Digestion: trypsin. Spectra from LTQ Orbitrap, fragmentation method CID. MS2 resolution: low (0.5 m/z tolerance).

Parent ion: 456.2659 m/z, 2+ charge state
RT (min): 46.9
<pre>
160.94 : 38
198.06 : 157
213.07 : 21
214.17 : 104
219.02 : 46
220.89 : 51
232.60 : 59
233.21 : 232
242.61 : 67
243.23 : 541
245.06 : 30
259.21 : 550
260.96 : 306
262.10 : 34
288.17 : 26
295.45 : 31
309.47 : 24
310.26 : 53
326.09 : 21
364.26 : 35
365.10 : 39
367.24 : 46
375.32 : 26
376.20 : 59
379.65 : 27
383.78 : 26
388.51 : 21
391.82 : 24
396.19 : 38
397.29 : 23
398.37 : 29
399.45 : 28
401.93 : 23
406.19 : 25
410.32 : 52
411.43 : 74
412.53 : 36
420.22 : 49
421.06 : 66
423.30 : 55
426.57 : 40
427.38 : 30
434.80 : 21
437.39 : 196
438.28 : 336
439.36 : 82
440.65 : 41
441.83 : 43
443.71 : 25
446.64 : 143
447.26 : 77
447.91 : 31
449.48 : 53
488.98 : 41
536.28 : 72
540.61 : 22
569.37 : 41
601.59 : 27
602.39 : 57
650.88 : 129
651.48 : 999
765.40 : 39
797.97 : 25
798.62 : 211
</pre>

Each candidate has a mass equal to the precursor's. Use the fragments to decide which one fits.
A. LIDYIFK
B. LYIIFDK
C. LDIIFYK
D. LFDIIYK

D
The b and y ion matches total 3 for A, 5 for B, 5 for C and 12 for D.

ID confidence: 99%
Interpreted peaks:
310.26 y(2)
423.30 y(3)
536.28 y(4)
651.48 y(5)
798.62 y(6)
260.96 b(2)
376.20 b(3)
602.39 b(5)
765.40 b(6)
243.23 b(2)-H2O
233.21 a(2)